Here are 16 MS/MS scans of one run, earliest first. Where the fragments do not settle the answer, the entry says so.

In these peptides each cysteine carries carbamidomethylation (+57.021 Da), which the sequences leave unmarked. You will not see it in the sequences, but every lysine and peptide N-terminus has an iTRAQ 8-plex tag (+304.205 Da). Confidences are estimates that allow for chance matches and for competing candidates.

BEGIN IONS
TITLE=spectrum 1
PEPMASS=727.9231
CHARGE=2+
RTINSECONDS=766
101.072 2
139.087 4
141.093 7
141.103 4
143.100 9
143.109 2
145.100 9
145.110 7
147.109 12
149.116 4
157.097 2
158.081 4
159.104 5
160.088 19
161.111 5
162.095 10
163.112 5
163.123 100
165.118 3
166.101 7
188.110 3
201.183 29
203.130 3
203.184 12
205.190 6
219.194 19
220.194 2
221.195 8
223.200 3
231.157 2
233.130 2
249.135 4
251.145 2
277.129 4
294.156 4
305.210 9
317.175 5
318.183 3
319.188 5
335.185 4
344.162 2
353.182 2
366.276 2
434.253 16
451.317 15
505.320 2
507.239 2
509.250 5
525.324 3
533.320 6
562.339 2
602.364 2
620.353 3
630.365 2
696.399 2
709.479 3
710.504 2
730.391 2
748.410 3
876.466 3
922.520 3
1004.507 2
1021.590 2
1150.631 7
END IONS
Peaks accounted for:
451.317	y1+
922.520	y5+
1021.590	y6+
434.253	b1+
533.320	b2+
620.353	b3+
748.410	b4+
876.466	b5+
101.072	imm Q
305.210	intact tag
Proposed peptide: EVSQQQK (85%)
Formula: C48[13C]14H107N17[15N]2O20
Monoisotopic mass: 1453.8350 Da
Explained intensity: 14%

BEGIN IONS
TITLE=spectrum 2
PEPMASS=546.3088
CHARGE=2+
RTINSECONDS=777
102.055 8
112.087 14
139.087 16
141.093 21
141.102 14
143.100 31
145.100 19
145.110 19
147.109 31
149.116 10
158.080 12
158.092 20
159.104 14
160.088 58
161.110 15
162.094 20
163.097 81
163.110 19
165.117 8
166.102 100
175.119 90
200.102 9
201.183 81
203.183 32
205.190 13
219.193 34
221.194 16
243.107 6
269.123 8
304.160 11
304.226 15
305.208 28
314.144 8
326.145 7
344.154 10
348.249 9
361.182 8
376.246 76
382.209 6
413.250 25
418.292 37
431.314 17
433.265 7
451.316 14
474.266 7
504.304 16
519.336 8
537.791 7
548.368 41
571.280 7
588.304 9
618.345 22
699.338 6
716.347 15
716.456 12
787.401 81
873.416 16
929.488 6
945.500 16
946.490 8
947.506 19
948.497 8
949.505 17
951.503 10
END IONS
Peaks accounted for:
175.119	y1+
304.160	y2+
361.182	y3+
474.266	y4+
588.304	y5+
376.246	b1+
504.304	b2+
618.345	b3+
158.092	y1-NH3+
344.154	y3-NH3+
571.280	y5-NH3+
699.338	y6-NH3+
348.249	a1+
537.791	parent-NH3++
102.055	imm E
112.087	imm R-NH3
305.208	intact tag
Proposed peptide: AQNLGER (90%)
Formula: C38[13C]7H78N15[15N]O15
Monoisotopic mass: 1090.6038 Da
Explained intensity: 24%

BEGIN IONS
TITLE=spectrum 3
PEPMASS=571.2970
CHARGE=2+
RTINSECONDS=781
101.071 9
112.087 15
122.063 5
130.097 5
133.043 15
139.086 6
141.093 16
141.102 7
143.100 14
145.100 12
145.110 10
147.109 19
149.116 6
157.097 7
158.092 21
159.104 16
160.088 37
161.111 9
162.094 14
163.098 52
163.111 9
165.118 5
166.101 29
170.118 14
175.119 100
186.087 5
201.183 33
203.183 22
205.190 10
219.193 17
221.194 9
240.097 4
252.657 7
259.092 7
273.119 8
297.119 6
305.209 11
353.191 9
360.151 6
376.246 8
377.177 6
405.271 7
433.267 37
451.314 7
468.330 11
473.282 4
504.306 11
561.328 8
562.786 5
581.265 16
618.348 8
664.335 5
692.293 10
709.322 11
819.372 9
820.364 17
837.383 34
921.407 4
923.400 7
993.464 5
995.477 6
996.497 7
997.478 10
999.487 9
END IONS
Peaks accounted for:
175.119	y1+
377.177	y3+
581.265	y5+
709.322	y6+
433.267	b1+
561.328	b2+
618.348	b3+
158.092	y1-NH3+
273.119	y2-NH3+
360.151	y3-NH3+
692.293	y6-NH3+
405.271	a1+
562.786	parent-NH3++
101.071	imm Q
112.087	imm R-NH3
305.209	intact tag
Proposed peptide: QQGFSDR (55%)

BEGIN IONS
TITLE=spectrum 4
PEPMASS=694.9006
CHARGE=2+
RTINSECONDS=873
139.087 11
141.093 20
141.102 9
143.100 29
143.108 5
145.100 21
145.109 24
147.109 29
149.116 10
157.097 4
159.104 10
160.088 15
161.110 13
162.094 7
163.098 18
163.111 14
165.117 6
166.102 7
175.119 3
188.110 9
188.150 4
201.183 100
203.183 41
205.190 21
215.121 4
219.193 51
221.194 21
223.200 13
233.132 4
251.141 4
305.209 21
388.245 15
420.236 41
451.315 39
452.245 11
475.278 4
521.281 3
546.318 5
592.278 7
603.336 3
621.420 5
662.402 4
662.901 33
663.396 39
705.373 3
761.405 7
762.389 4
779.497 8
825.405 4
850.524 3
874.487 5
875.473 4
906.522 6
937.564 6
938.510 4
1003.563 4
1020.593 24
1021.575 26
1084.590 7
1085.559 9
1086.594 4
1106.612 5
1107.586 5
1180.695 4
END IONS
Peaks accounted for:
451.315	y1+
621.420	y3+
779.497	y5+
850.524	y6+
937.564	y7+
452.245	b1+
825.405	b6+
475.278	b2-CH4SO+
546.318	b3-CH4SO+
603.336	b4-CH4SO+
761.405	b6-CH4SO+
874.487	b7-CH4SO+
662.901	parent-CH4SO++
305.209	intact tag
663.396	parent-CH4SO++ 13C
Proposed peptide: M(+15.99)SAGTGIK (90%)
Formula: C45[13C]14H105N15[15N]2O18S
Monoisotopic mass: 1387.7955 Da
Explained intensity: 22%

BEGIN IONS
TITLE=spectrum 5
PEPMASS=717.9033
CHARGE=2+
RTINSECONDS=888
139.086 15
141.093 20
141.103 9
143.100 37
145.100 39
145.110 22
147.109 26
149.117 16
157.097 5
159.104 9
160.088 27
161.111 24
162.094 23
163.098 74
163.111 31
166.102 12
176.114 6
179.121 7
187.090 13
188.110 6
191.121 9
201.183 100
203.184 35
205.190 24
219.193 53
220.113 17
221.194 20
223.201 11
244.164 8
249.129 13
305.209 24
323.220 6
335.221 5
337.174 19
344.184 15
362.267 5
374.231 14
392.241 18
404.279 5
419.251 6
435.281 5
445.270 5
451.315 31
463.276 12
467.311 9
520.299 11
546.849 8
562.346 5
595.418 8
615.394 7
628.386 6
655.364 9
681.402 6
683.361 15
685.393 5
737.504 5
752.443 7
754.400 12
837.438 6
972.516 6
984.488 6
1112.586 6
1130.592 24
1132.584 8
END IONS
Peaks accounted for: none
Proposed peptide: unassigned

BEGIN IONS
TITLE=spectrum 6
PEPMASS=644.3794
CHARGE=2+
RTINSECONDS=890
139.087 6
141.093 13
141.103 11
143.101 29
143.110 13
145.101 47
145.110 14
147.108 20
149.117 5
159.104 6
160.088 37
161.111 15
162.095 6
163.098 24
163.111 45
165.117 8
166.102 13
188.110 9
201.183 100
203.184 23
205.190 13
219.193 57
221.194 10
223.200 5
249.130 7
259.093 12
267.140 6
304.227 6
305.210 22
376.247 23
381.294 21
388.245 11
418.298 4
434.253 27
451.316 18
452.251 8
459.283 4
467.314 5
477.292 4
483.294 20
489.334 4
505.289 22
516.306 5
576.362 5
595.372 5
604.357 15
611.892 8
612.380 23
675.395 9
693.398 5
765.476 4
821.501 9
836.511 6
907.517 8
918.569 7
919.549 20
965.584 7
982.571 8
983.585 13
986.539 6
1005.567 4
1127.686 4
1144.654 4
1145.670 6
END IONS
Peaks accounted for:
451.316	y1+
595.372	y3+
765.476	y5+
836.511	y6+
452.251	b1+
693.398	b4+
459.283	b2-CH4SO+
516.306	b3-CH4SO+
612.380	parent-CH4SO++
305.210	intact tag
Proposed peptide: M(+15.99)AGLGSK (55%)

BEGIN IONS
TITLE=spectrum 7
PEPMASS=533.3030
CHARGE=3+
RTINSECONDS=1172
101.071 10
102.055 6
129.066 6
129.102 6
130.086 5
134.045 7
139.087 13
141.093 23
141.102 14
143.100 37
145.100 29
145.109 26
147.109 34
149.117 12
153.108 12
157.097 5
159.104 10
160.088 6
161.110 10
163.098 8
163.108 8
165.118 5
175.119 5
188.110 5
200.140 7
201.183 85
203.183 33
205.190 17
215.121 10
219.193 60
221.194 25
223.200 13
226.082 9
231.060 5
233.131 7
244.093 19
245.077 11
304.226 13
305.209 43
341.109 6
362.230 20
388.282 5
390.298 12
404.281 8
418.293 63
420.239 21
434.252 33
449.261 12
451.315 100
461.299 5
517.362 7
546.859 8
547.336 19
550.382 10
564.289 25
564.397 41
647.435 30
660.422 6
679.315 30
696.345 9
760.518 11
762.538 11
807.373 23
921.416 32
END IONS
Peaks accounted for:
451.315	y1+
564.397	y2+
362.230	b1+
449.261	b2+
564.289	b3+
679.315	b4+
807.373	b5+
921.416	b6+
101.071	imm Q
305.209	intact tag
Proposed peptide: GSDDQNLLK (99%)
Formula: C54[13C]14H116N18[15N]2O23
Monoisotopic mass: 1596.8933 Da
Explained intensity: 28%

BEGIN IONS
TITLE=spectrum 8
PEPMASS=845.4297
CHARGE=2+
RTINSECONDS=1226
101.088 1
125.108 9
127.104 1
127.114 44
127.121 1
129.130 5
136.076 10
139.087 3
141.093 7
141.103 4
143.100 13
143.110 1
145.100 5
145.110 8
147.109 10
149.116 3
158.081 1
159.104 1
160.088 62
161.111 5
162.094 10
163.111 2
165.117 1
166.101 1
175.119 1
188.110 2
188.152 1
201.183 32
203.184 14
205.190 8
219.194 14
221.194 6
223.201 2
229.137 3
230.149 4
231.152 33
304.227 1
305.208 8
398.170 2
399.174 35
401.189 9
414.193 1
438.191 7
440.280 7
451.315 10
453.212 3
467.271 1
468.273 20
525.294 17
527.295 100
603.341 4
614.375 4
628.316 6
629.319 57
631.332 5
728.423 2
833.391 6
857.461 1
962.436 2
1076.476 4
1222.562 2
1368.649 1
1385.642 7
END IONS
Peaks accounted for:
451.315	y1+
614.375	y2+
728.423	y3+
857.461	y4+
468.273	b1+
631.332	b2+
833.391	b4+
962.436	b5+
1076.476	b6+
440.280	a1+
603.341	a2+
136.076	imm Y
305.208	intact tag
Proposed peptide: YYSDENYK (85%)
Formula: C63[13C]14H112N16[15N]2O24
Monoisotopic mass: 1688.8507 Da
Explained intensity: 13%

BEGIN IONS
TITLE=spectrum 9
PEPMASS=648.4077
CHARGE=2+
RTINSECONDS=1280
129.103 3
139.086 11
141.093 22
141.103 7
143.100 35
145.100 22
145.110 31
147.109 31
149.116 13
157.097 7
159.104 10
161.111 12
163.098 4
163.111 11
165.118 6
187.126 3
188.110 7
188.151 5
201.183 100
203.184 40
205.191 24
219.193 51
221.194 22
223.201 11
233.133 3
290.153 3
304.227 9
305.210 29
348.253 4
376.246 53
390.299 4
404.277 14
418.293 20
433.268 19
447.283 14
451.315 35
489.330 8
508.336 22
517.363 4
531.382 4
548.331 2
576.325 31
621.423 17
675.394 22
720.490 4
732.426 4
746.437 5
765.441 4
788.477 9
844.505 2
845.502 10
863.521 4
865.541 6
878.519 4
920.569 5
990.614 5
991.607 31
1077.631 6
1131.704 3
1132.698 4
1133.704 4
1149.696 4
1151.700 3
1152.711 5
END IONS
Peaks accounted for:
451.315	y1+
508.336	y2+
621.423	y3+
720.490	y4+
920.569	y6+
376.246	b1+
447.283	b2+
576.325	b3+
675.394	b4+
788.477	b5+
845.502	b6+
348.253	a1+
548.331	a3+
305.210	intact tag
Proposed peptide: AAEVIGK (85%)
Formula: C44[13C]14H102N14[15N]2O16
Monoisotopic mass: 1294.8070 Da
Explained intensity: 28%

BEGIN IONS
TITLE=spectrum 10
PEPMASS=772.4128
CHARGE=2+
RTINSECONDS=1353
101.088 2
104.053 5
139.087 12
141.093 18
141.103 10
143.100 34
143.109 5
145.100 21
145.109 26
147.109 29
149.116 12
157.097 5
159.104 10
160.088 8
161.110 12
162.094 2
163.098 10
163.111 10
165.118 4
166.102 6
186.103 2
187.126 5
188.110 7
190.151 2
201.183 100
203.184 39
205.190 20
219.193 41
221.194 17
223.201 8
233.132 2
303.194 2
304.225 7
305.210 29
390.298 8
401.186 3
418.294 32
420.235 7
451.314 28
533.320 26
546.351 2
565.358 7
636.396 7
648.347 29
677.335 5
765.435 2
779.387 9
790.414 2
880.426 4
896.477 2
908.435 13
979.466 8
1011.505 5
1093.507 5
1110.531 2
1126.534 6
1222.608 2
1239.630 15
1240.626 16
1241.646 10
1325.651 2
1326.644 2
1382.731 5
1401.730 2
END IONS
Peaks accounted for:
451.314	y1+
565.358	y2+
636.396	y3+
765.435	y4+
896.477	y5+
1011.505	y6+
1126.534	y7+
418.294	b1+
533.320	b2+
648.347	b3+
779.387	b4+
908.435	b5+
979.466	b6+
1093.507	b7+
390.298	a1+
104.053	imm M
305.210	intact tag
Proposed peptide: IDDMEANK (98%)
Formula: C51[13C]14H110N16[15N]2O22S
Monoisotopic mass: 1542.8173 Da
Explained intensity: 28%

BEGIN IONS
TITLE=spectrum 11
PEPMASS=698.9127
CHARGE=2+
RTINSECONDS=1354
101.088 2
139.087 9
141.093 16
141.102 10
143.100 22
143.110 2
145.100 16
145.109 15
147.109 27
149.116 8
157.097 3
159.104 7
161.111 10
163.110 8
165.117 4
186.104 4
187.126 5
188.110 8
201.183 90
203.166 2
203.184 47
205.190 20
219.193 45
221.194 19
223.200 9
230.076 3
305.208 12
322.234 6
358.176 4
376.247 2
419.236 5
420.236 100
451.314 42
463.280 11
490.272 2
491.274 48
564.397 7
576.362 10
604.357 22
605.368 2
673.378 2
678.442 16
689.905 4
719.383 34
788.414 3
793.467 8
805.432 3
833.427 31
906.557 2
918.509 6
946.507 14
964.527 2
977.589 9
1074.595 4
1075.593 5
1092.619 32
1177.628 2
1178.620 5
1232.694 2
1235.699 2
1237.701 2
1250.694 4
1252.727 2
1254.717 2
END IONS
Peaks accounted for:
451.314	y1+
564.397	y2+
678.442	y3+
793.467	y4+
906.557	y5+
977.589	y6+
420.236	b1+
491.274	b2+
604.357	b3+
719.383	b4+
833.427	b5+
946.507	b6+
463.280	a2+
576.362	a3+
805.432	a5+
918.509	a6+
689.905	parent-H2O++
230.076	internal DN
305.208	intact tag
Proposed peptide: DAIDNLK (95%)
Formula: C47[13C]14H105N15[15N]2O19
Monoisotopic mass: 1395.8183 Da
Explained intensity: 43%

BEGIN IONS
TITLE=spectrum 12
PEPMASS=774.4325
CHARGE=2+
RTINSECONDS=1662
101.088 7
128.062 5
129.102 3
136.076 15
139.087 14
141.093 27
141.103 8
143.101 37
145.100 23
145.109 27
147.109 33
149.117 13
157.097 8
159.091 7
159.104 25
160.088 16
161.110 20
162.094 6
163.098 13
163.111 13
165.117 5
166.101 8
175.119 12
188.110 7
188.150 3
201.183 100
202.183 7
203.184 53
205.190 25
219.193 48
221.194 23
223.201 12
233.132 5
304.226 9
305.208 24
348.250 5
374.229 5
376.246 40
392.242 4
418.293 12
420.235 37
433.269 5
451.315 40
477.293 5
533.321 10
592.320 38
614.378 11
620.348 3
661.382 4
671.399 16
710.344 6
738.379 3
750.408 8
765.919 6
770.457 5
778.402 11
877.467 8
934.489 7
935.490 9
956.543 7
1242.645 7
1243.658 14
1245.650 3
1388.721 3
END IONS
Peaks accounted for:
451.315	y1+
614.378	y2+
671.399	y3+
956.543	y5+
376.246	b1+
477.293	b2+
592.320	b3+
778.402	b4+
877.467	b5+
934.489	b6+
348.250	a1+
750.408	a4+
765.919	parent-NH3++
136.076	imm Y
159.091	imm W
305.208	intact tag
Proposed peptide: ATDWVGYK (95%)
Formula: C58[13C]14H110N16[15N]2O19
Monoisotopic mass: 1546.8605 Da
Explained intensity: 25%

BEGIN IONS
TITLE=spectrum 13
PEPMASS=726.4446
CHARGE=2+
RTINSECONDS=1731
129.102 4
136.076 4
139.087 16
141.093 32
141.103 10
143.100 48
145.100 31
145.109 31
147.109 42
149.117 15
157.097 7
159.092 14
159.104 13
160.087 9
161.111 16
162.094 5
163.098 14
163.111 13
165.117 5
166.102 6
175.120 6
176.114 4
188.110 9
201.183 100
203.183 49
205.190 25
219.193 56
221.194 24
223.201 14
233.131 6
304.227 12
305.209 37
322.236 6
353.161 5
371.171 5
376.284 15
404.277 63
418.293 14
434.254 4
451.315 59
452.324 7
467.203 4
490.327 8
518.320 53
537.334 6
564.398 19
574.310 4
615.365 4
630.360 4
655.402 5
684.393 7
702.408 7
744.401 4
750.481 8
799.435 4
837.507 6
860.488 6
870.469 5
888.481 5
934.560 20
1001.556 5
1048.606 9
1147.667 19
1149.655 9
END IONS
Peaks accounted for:
451.315	y1+
564.398	y2+
750.481	y3+
837.507	y4+
934.560	y5+
1048.606	y6+
404.277	b1+
518.320	b2+
702.408	b4+
888.481	b5+
1001.556	b6+
684.393	b4-H2O+
870.469	b5-H2O+
376.284	a1+
490.327	a2+
860.488	a5+
353.161	internal PSW-H2O
371.171	internal PSW
159.092	imm W
305.209	intact tag
Proposed peptide: VNPSWLK (95%)
Formula: C54[13C]14H110N16[15N]2O16
Monoisotopic mass: 1450.8758 Da
Explained intensity: 33%

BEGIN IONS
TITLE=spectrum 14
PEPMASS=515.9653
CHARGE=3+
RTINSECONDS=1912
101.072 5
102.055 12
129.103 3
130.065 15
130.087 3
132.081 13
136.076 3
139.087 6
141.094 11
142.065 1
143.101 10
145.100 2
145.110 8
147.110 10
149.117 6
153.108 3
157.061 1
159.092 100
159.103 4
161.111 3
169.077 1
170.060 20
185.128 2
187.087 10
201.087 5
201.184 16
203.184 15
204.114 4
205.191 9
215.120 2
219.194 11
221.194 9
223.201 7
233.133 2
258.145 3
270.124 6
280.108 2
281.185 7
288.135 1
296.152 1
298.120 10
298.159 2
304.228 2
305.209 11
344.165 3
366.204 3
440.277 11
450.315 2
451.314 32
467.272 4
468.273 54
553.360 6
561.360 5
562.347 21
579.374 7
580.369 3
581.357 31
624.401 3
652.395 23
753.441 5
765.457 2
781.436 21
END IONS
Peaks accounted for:
451.314	y1+
579.374	y2+
765.457	y3+
468.273	b1+
581.357	b2+
652.395	b3+
781.436	b4+
561.360	y2-H2O+
562.347	y2-NH3+
440.277	a1+
553.360	a2+
624.401	a3+
753.441	a4+
185.128	internal LA
201.087	internal AE
101.072	imm Q
102.055	imm E
136.076	imm Y
159.092	imm W
305.209	intact tag
Proposed peptide: YLAEWQK (90%)
Formula: C59[13C]14H112N16[15N]2O18
Monoisotopic mass: 1544.8812 Da
Explained intensity: 59%

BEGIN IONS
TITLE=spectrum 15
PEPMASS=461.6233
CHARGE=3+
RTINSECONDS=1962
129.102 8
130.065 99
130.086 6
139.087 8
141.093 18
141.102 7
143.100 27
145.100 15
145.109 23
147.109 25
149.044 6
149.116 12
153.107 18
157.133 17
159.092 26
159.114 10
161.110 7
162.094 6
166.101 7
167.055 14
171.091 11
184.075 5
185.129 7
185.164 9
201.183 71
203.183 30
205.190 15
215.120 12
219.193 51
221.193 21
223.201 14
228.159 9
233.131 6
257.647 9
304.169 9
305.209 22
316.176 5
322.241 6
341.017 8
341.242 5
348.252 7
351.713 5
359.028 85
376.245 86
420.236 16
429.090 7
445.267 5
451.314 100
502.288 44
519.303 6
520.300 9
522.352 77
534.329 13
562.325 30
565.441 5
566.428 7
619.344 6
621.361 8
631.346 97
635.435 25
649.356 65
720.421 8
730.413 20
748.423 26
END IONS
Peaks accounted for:
451.314	y1+
522.352	y2+
635.435	y3+
376.245	b1+
562.325	b2+
649.356	b3+
748.423	b4+
631.346	b3-H2O+
730.413	b4-H2O+
348.252	a1+
534.329	a2+
621.361	a3+
157.133	internal LA-CO
185.129	internal LA
159.092	imm W
305.209	intact tag
Proposed peptide: AWSVLAK (95%)
Formula: C51[13C]14H107N15[15N]2O15
Monoisotopic mass: 1381.8543 Da
Explained intensity: 44%

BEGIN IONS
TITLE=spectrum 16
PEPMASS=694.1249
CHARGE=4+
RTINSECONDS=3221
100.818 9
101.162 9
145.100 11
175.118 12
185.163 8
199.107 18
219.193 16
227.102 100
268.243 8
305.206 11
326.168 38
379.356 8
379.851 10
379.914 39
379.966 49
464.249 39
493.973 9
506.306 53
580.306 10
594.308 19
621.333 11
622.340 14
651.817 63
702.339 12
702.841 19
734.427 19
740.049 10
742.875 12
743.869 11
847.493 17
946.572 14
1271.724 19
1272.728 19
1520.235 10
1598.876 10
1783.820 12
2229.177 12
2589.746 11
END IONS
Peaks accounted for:
175.118	y1+
506.306	y4+
621.333	y5+
734.427	y6+
847.493	y7+
946.572	y8+
1271.724	y11+
464.249	b8++
594.308	b10++
651.817	b11++
702.339	b12++
742.875	b13-H2O++
326.168	internal VPE
702.841	b12++ 13C
1272.728	y11+ 13C
Proposed peptide: GVGGHTGGPYDTVPEVVILDALFR (90%)
Formula: C119[13C]7H197N32[15N]O37
Monoisotopic mass: 2772.4753 Da
Explained intensity: 47%

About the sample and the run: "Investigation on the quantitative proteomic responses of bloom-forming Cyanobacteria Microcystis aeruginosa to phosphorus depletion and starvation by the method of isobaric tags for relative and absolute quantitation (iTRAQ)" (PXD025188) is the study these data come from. Species: Microcystis aeruginosa. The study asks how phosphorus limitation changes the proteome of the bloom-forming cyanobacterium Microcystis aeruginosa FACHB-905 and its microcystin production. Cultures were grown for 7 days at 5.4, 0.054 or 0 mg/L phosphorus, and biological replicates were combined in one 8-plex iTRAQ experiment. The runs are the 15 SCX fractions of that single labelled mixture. Cells ground in liquid nitrogen, TCA/acetone precipitation, SDT lysis, FASP trypsin digestion, 8-plex iTRAQ labelling, pooled, SCX fractionation into 15 fractions, C18 nanoLC-MS/MS (60 min) on Q Exactive, positive mode, top-10 HCD. Conditions of this sample: strain: FACHB-905; material: cells; medium: BG-11 with varied phosphorus; time: 7 days; mixed conditions: phosphorus 5.4 mg/L (2 replicates), 0.054 mg/L (3 replicates), 0 mg/L (3 replicates); fraction: SCX fraction 8. The proteins were cleaved with trypsin. Fragmentation: HCD; instrument: Q Exactive HF.